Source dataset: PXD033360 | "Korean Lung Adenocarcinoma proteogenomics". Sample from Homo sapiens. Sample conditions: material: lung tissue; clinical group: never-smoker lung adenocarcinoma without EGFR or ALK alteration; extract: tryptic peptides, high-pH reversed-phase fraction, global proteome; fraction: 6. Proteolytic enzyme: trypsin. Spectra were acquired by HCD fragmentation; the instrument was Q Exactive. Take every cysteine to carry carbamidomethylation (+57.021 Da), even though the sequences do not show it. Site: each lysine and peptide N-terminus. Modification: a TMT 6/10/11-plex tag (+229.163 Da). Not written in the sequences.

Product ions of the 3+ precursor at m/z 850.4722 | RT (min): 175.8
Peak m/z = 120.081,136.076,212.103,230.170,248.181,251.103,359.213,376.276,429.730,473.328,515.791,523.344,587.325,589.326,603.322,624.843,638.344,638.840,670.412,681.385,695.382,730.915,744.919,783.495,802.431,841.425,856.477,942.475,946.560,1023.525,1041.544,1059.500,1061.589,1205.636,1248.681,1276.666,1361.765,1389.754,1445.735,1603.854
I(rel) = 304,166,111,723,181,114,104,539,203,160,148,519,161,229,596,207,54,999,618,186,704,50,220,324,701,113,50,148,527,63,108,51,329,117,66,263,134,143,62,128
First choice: ELDRDTVFALVN(+0.98)YIFFK
Match confidence: 99%
Chemical formula: C116[13C]8H187N23[15N]2O32
Theoretical neutral mass: 2548.3983 Da
Precursor neutral mass: 2548.395 Da
Fragment annotation: 638.84 [b9^2]; 230.17 [intact tag]; 695.38 [b10^2]; 802.43 [b12^2]; 670.41 [y3]; 603.32 [b8^2]; 376.28 [y1]; 946.56 [y5]; 523.34 [y2]; 1061.59 [y6]; 783.50 [y4]; 120.08 [immonium F]; 1276.67 [b9]; 744.92 [b11^2]; 429.73 [b5^2]; 136.08 [immonium Y]; 587.33 [b3]; 942.48 [b6-NH3]; 1389.75 [b10]; 1361.77 [a10]; 1603.85 [b12]; 1205.64 [b8]; 841.43 [b5-NH3]; 1041.54 [b7-NH3]; 359.21 [b1]; 1248.68 [a9]